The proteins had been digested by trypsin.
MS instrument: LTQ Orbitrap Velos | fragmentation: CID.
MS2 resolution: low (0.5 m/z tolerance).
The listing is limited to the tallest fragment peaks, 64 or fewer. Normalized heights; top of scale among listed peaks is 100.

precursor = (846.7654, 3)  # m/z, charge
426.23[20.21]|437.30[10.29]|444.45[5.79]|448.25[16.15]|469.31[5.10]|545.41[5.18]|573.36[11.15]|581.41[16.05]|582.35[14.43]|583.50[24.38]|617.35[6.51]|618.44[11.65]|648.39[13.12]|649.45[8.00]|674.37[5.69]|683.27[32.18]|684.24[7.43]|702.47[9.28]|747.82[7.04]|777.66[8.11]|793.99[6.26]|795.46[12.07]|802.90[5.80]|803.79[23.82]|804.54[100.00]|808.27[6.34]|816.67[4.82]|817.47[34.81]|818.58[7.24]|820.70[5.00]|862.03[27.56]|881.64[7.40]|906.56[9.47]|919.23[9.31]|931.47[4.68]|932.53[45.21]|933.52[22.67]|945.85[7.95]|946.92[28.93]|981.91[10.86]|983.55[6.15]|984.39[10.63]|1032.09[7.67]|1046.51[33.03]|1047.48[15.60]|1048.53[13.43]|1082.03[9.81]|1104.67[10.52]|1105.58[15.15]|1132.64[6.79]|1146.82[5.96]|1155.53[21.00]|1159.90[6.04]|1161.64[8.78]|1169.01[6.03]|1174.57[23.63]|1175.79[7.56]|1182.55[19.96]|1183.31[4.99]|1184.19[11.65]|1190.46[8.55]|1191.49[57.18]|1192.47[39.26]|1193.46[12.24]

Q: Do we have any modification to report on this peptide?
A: Yes, it carries a TMT 6/10/11-plex tag on the N-terminus and a TMT 6/10/11-plex tag on K10.

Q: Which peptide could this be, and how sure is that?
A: (tmt)-TLEEDDLETK(tmt)EEAEATTR (confidence 99%)

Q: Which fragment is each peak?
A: 444.45 b2 | 448.25 y4 | 545.41 a3 | 573.36 b3 | 648.39 y6 | 683.27 y10^2 | 702.47 b4 | 817.47 b5 | 818.58 b5 13C | 881.64 b11^2 | 906.56 y8 | 919.23 y14^2 | 932.53 b6 | 933.52 b6 13C | 983.55 y15^2 | 1046.51 b14^2 | 1082.03 b15^2 | 1104.67 y17^2 | 1174.57 b8 | 1182.55 b17^2

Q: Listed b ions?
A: b2, b3, b4, b5, b6, b8, b11, b14, b15 and b17.

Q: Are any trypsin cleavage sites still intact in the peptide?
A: 1, located after K10.

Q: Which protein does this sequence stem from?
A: Chromatin-remodeling complex ATPase chain (PECAL_4P12690, A0A8J2SW57), residues 192 to 209.

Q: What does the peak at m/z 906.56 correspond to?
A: The peak at m/z 906.56 belongs to y8, i.e. the last 8 residues (EEAEATTR), charge 1+.